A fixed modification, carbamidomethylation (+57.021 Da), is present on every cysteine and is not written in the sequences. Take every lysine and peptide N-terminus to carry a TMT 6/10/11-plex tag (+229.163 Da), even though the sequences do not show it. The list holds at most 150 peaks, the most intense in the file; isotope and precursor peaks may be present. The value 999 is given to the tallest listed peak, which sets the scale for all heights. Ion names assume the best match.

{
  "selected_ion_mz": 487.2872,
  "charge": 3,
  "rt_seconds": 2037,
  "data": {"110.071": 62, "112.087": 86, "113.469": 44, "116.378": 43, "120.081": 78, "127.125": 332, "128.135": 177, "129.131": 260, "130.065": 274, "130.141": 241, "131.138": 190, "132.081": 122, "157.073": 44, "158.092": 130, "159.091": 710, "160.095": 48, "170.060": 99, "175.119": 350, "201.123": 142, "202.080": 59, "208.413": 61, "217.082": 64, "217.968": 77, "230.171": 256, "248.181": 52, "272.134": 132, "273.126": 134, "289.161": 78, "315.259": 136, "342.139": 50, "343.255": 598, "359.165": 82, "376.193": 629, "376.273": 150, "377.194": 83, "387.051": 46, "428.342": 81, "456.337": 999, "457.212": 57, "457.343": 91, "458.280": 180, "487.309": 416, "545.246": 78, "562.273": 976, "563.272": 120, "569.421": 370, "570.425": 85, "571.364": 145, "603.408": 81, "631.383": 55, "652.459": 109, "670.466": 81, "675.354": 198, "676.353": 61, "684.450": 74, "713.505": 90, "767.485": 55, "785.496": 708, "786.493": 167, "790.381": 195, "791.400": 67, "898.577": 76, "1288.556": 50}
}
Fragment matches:
- y1 +R, 175.119
- y2 +N, 289.161
- y3 +S, 376.193
- y4 +W, 562.273
- y5 +L, 675.354
- y6 +D, 790.381
- b1 +L, 343.255
- b2 +L, 456.337
- b3 +L, 569.421
- b4 +T, 670.466
- b5 +D, 785.496
- b6 +L, 898.577
- y1-NH3, 158.092
- y2-NH3, 272.134
- y3-NH3, 359.165
- y4-NH3, 545.246
- y4-NH3^2+, 273.126
- b4-H2O, 652.459
- b5-H2O, 767.485
- a1, 315.259
- a2, 428.342
- internal SN, 202.080
- internal TD, 217.082
- imm(R-NH3), 112.087
- imm(W), 159.091
- whole tag, 230.171
- reporter, 127.125
- reporter, 128.135
- reporter, 129.131
- reporter, 130.141
- reporter, 131.138
- imm(W) M+1, 160.095
- y3 M+1, 377.194
- b2 M+1, 457.343
- y4 M+1, 563.272
- b3 M+1, 570.425
- y5 M+1, 676.353
- b5 M+1, 786.493
Best hit: LLLTDLWSNR (99%)
Modified residues: only the fixed ones | Chemical formula: C64[13C]4H111N16[15N]O18 | Explained intensity: 78% | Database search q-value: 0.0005 | Protein: Plakophilin-1 (PKP1, A0A8V1A511) | Protein's organism: Gallus gallus | Precursor neutral mass: 1458.840 Da | Stretches of unproven order: none

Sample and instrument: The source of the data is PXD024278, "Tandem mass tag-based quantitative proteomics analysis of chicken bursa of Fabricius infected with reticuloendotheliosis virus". Sample origin: Gallus gallus. Bursa ground in liquid nitrogen, TCA/acetone precipitation, SDS lysis, trypsin digestion, TMT labelling and pooling, high-pH reversed-phase fractionation into 6 fractions; nanoLC (EASY-nLC 1000) Q Exactive Plus DDA. Conditions of this sample: strain: specific-pathogen-free chicken; material: bursa of Fabricius; fraction: 8. Proteolytic enzyme: trypsin. Fragmentation: HCD; instrument: Q Exactive Plus.